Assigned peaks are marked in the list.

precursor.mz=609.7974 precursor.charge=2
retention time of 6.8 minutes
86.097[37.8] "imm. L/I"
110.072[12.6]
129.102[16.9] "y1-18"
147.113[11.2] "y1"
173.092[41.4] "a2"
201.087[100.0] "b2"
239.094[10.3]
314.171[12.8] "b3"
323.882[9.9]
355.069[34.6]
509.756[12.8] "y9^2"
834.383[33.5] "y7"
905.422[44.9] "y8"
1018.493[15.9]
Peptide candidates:
  AELAGDEKEEK, very likely, 90%
Modified residues: none
Monoisotopic mass: 1217.5776 Da
Explained intensity: 79%
Bonds covered: 4 of 10
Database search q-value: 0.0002
Taxon: Myxococcus xanthus
Precursor neutral mass: 1217.580 Da
Residues whose order the peaks leave open: A1-E2, G5-E10

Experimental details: This sample is of Myxococcus xanthus DK 1622 origin. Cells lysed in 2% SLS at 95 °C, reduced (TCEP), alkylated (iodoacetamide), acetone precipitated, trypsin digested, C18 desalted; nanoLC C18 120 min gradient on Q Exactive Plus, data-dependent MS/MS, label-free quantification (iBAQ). Sample details: strain: DK1622 derivative. The proteins underwent trypsin digestion.